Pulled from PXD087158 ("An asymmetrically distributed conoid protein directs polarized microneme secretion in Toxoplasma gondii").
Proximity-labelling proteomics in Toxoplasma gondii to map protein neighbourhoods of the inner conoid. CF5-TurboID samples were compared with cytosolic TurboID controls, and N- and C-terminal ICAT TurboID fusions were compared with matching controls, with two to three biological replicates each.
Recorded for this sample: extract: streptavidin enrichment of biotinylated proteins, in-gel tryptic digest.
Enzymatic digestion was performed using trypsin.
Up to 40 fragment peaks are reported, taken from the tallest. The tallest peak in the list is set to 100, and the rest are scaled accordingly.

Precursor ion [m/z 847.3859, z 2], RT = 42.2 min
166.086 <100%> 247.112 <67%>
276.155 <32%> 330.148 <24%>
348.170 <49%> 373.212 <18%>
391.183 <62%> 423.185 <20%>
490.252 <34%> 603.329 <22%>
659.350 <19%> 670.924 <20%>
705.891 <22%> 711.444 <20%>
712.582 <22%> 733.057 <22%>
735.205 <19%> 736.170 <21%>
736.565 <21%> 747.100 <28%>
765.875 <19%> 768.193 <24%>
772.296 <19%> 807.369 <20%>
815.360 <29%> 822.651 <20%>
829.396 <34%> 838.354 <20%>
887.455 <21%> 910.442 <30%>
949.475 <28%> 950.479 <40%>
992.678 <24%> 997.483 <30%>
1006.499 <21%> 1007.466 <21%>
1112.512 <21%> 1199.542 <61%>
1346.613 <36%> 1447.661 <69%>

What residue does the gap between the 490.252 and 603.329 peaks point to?
Peak-to-peak difference 113.077; matches leucine or isoleucine (L/I), residue mass 113.084.

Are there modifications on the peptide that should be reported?
Yep: oxidation on M2 and deamidation on N13.

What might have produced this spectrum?
VM(+15.99)TFSDSSGYIVN(+0.98)EK
Estimated probability: 99%

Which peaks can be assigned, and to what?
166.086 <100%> [unassigned] 247.112 <67%> [b2]
276.155 <32%> [y2] 330.148 <24%> [b3-H2O]
348.170 <49%> [unassigned] 373.212 <18%> [unassigned]
391.183 <62%> [y3] 423.185 <20%> [unassigned]
490.252 <34%> [y4] 603.329 <22%> [y5]
659.350 <19%> [unassigned] 670.924 <20%> [unassigned]
705.891 <22%> [unassigned] 711.444 <20%> [unassigned]
712.582 <22%> [unassigned] 733.057 <22%> [unassigned]
735.205 <19%> [unassigned] 736.170 <21%> [unassigned]
736.565 <21%> [unassigned] 747.100 <28%> [unassigned]
765.875 <19%> [unassigned] 768.193 <24%> [unassigned]
772.296 <19%> [unassigned] 807.369 <20%> [unassigned]
815.360 <29%> [unassigned] 822.651 <20%> [unassigned]
829.396 <34%> [unassigned] 838.354 <20%> [unassigned]
887.455 <21%> [unassigned] 910.442 <30%> [y8]
949.475 <28%> [unassigned] 950.479 <40%> [unassigned]
992.678 <24%> [unassigned] 997.483 <30%> [y9]
1006.499 <21%> [unassigned] 1007.466 <21%> [unassigned]
1112.512 <21%> [y10] 1199.542 <61%> [y11]
1346.613 <36%> [y12] 1447.661 <69%> [y13]

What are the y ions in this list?
y2, y3, y4, y5, y8, y9, y10, y11, y12 and y13.

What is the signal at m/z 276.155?
The signal at m/z 276.155 is annotated y2: the last 2 residues (EK), charge 1+.